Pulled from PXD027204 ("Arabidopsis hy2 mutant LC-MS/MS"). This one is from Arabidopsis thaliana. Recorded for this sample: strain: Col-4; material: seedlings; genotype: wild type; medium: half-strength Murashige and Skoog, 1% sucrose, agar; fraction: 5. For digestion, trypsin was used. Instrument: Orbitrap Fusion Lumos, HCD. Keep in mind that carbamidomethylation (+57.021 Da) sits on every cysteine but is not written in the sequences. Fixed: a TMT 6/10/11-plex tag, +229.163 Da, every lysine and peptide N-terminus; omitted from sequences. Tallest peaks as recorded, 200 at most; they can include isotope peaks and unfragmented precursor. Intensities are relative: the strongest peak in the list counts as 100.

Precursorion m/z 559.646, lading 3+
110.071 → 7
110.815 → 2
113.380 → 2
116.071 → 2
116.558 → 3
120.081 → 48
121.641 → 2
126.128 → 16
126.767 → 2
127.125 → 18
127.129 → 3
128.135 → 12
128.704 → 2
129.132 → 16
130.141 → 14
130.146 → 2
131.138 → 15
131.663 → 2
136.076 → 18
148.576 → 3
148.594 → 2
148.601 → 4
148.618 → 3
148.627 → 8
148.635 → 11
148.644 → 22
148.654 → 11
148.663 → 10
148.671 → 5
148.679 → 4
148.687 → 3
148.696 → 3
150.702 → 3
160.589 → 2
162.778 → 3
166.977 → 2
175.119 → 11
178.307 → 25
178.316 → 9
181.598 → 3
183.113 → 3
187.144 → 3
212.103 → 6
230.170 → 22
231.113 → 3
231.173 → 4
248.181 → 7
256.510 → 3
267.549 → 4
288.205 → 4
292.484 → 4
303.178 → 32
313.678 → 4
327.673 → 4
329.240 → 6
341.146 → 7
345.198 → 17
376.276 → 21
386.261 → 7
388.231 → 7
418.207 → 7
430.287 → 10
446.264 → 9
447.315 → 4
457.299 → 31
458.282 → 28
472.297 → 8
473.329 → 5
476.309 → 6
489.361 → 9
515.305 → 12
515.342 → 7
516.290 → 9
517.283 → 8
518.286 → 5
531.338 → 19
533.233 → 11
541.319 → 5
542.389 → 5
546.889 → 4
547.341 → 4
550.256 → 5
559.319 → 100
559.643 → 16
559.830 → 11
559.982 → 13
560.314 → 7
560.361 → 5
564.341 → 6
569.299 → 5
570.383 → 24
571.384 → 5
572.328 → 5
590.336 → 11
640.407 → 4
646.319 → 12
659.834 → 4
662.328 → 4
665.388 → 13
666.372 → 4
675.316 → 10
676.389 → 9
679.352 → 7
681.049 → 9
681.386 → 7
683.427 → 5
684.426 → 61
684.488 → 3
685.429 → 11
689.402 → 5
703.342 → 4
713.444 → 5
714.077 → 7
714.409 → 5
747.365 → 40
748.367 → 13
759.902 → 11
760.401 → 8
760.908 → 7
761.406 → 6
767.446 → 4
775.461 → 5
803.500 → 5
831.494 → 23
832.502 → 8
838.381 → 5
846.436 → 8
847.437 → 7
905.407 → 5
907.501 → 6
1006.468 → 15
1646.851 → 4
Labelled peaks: 684.43 (b5); 120.08 (imm F); 747.37 (y6); 303.18 (y2); 457.30 (b3); 570.38 (b4); 831.49 (b6); 230.17 (intact tag); 127.13 (tag reporter); 129.13 (tag reporter); 559.64 (prec+++); 126.13 (tag reporter); 131.14 (tag reporter); 130.14 (tag reporter); 559.98 (prec+++ 13C); 748.37 (y6 13C); 128.14 (tag reporter); 646.32 (y5); 175.12 (y1); 533.23 (y4); 685.43 (b5 13C); 846.44 (y7); 832.50 (b6 13C); 847.44 (y7 13C); 386.26 (b2); 560.31 (prec+++ 13C2); 418.21 (y3); 803.50 (a6); 571.38 (b4 13C); 542.39 (a4); 231.17 (intact tag 13C); 127.13 (tag reporter); 130.15 (tag reporter)
Match: GVAINFVTLDDQR 0.99
Mods: only the fixed ones; Chemical formula: C71[13C]4H122N19[15N]O23; Bond coverage: 11 of 12; Precursor neutral mass: 1675.916 Da; Order not fixed by the main ion series: G1-V2